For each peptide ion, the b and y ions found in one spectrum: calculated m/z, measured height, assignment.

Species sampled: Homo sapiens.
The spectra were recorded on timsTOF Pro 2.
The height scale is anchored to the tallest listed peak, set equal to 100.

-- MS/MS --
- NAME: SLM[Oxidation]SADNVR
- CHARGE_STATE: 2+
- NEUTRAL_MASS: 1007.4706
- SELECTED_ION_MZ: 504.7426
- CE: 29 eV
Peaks
348.159/58 [b3]
388.230/53 [y3]
435.191/56 [b4]
503.257/34 [y4]
506.228/61 [b5]
574.294/77 [y5]
621.255/13 [b6]
661.326/82 [y6]
808.362/100 [y7]

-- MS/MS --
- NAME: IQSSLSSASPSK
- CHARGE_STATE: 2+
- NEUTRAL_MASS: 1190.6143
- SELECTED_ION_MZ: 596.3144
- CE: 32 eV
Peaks
234.145/27 [y2]
242.150/30 [b2]
329.182/40 [b3]
331.198/58 [y3]
416.214/18 [b4]
418.230/7 [y4]
489.267/24 [y5]
529.298/38 [b5]
576.299/9 [y6]
616.330/29 [b6]
663.331/42 [y7]
776.415/27 [y8]
861.431/30 [b9]
863.447/29 [y9]
950.479/100 [y10]
958.484/12 [b10]
1078.537/7 [y11]

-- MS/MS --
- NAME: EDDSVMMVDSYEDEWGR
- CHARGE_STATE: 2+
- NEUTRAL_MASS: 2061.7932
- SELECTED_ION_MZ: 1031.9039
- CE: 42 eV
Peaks
418.220/65 [y3]
546.204/100 [b5]
547.262/73 [y4]
677.245/98 [b6]
907.354/44 [b8]
954.395/40 [y7]
1041.427/18 [y8]
1156.454/20 [y9]
1255.523/42 [y10]
1386.563/18 [y11]

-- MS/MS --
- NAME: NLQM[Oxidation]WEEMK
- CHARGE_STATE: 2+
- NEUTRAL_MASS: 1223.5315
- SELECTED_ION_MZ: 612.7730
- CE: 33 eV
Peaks
228.134/35 [b2]
278.153/26 [y2]
356.193/100 [b3]
407.196/100 [y3]
503.228/51 [b4]
536.238/68 [y4]
689.308/63 [b5]
722.318/68 [y5]
869.353/50 [y6]
947.393/11 [b7]
997.412/58 [y7]
1110.496/28 [y8]

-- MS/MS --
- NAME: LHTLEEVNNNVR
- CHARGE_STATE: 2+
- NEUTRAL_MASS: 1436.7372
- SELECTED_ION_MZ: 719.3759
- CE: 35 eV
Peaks
251.150/100 [b2]
352.198/46 [b3]
388.230/17 [y3]
465.282/16 [b4]
502.273/26 [y4]
594.325/28 [b5]
616.316/17 [y5]
715.385/33 [y6]
723.367/7 [b6]
822.436/23 [b7]
844.427/29 [y7]
973.470/41 [y8]
1086.554/34 [y9]
1187.601/23 [y10]

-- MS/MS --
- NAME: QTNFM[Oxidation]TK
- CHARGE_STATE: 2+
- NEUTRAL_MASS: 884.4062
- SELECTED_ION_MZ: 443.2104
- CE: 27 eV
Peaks
248.160/34 [y2]
344.156/47 [b3]
395.196/28 [y3]
491.225/26 [b4]
542.264/39 [y4]
656.307/100 [y5]
757.355/23 [y6]

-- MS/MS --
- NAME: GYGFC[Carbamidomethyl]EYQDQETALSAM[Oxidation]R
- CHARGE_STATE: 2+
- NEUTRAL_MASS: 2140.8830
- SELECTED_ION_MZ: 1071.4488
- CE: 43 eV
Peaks
593.308/100 [y5]
714.255/100 [b6]
877.319/27 [b7]
894.435/90 [y8]
1022.494/55 [y9]
1137.521/52 [y10]

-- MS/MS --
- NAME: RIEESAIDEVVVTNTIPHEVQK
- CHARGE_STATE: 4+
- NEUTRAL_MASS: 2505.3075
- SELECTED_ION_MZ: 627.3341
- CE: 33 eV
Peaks
425.743/35 [y7++]
503.282/12 [y4]
528.278/34 [b4]
533.288/9 [y9++]
615.310/17 [b5]
633.346/76 [y11++]
640.341/9 [y5]
682.880/38 [y12++]
686.347/92 [b6]
721.380/38 [b13++]
737.394/100 [y6]
796.936/27 [y14++]
799.431/83 [b7]
850.478/38 [y7]
914.458/26 [b8]